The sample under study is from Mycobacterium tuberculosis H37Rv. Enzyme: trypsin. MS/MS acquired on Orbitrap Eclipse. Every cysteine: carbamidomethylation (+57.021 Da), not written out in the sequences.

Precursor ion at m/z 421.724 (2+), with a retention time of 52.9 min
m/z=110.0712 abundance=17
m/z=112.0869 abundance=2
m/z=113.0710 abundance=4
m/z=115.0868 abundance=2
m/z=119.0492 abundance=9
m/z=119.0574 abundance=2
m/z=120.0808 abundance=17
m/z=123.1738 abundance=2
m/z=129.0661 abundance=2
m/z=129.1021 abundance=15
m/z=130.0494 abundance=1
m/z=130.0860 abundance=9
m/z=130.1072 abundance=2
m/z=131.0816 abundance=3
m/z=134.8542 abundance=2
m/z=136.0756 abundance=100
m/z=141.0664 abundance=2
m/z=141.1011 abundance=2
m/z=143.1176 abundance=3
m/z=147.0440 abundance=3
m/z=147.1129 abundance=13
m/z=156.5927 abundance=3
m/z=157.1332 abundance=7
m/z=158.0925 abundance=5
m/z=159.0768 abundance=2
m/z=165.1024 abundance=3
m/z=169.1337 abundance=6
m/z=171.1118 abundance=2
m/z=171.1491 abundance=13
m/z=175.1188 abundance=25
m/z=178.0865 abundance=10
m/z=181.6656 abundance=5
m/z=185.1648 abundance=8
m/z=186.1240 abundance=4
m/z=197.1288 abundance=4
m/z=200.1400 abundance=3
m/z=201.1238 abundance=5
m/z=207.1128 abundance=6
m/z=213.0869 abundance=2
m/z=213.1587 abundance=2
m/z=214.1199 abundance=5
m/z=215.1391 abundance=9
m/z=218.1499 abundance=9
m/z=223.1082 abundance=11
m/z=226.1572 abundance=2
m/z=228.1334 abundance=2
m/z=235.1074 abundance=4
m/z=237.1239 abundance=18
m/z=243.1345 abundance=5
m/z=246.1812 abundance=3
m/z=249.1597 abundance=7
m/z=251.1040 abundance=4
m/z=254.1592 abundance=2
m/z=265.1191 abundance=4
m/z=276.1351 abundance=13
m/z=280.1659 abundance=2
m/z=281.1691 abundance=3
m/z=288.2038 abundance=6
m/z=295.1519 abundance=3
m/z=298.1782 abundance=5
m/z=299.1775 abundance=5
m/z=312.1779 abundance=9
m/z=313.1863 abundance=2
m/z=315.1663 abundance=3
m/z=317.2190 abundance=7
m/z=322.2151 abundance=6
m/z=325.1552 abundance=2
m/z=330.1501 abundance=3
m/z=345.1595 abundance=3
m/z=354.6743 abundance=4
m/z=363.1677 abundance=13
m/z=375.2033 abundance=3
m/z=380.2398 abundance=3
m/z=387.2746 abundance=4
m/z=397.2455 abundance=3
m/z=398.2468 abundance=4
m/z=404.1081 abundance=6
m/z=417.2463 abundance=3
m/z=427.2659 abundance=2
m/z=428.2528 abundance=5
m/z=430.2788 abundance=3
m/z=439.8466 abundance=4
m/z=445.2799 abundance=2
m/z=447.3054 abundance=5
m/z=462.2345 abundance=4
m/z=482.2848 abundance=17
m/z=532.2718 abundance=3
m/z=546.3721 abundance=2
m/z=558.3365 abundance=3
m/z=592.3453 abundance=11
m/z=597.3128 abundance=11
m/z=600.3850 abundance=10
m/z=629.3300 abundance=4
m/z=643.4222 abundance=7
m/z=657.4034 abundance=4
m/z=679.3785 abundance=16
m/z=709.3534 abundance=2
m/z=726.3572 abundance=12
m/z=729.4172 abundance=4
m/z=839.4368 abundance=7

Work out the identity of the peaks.
147.1129 -> y1+, 218.1499 -> y2+, 317.2190 -> y3+, 445.2799 -> y4+, 592.3453 -> y5+, 679.3785 -> y6+, 251.1040 -> b2+, 129.1021 -> y1-H2O+, 130.0860 -> y1-NH3+, 200.1400 -> y2-H2O+, 201.1238 -> y2-NH3+, 427.2659 -> y4-H2O+, 428.2528 -> y4-NH3+, 223.1082 -> a2+, 363.1677 -> SFQ internal, 375.2033 -> FQV internal, 462.2345 -> SFQV internal, 120.0808 -> F immonium, 136.0756 -> Y immonium, 130.1072 -> y1-H2O+ iso1

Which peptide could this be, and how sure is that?
YSFQVAK, high, 99%
Probable second peptide in the scan: GTTYLEDGLHR (3+, m/z 421.21): 159.0768 -> b2+, 175.1188 -> y1+, 312.1779 -> y2+, 482.2848 -> y4+, 597.3128 -> y5+, 726.3572 -> y6+, 839.4368 -> y7+